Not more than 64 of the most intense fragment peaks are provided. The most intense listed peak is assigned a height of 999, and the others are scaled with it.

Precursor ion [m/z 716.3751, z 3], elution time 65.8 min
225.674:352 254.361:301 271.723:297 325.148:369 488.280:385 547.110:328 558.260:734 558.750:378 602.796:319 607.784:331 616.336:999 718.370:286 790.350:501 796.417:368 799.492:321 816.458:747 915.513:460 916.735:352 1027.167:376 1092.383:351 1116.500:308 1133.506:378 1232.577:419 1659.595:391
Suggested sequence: [+42.0106]-SELRFDNQTVVVTGAGGGLGK
Est. probability: 90%
Intensity explained: 56%; Cleavages seen: 6 of 20; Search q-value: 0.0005; Protein match: Peroxisomal hydratase-dehydrogenase-epimerase (ASPBRDRAFT_36029, A0A1L9UYQ0); Residues: 2-22; Observed mass: 2146.103 Da; Order not fixed by the main ion series: S1-D6, N7-T9, V12-T13, G14-A15, G16-K21
Peak identities: 488.28 = y6+, 558.26 = b9-H2O++, 558.75 = b9-NH3++, 607.78 = b10-H2O++, 616.34 = y8+, 790.35 = b6+, 816.46 = y10+, 915.51 = y11+, 1116.50 = b9-NH3+, 1133.51 = b9+, 1232.58 = b10+

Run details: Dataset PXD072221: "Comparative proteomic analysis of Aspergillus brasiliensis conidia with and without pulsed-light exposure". Sample origin: Aspergillus brasiliensis CBS 101740. Experimental condition: strain: CBS 101740; material: conidia; treatment: untreated control; dose: 0 J/cm2. Digested with trypsin. The data come from Q Exactive HF.